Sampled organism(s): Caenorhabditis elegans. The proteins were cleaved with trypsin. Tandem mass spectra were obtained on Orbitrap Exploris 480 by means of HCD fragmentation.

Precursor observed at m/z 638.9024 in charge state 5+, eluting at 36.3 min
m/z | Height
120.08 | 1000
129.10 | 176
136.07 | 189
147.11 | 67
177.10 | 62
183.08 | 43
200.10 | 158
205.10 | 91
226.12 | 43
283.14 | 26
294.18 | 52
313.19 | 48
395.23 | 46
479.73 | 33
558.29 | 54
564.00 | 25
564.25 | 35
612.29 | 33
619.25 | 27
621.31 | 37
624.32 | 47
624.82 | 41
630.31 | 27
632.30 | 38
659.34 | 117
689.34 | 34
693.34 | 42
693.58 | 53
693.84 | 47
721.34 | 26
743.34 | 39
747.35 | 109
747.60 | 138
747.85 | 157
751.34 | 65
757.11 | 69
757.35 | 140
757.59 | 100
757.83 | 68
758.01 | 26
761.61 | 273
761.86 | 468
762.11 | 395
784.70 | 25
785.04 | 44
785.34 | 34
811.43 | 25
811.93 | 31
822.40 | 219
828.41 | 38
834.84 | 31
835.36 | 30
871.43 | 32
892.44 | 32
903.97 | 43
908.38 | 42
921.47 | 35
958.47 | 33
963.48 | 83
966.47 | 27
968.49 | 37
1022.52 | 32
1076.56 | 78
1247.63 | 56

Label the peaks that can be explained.
120.08 immonium F, 822.40 y(6), 136.07 immonium Y, 129.10 y(1)-H2O, 757.35 b(19)(3+), 659.34 y(5), 205.10 b(2), 147.11 y(1), 177.10 a(2), 1247.63 y(10), 558.29 y(4), 294.18 y(2), 624.32 y(10)(2+), 395.23 y(3), 226.12 internal PQ, 903.97 y(15)(2+), 908.38 b(15)(2+), 968.49 y(16)(2+), 921.47 y(7), 1022.52 y(8), 811.93 y(13)(2+) isotope, 619.25 b(10)-H2O(2+), 811.43 y(13)(2+)

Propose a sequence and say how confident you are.
FGSEC(+57.02)KEC(+57.02)EKEGQFVKPQTVYTYTFK
Confidence: very high, 99%

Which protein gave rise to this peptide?
Vitellogenin-3 (vit-3, Q9N4J2), residues 218 to 243; the same sequence is also encoded elsewhere (other genes: 1).

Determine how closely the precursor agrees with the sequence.
Theory gives m/z 638.9030; the error is then -1.0 ppm.

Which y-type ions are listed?
y1, y2, y3, y4, y5, y6, y7, y8, y10, y13, y15 and y16.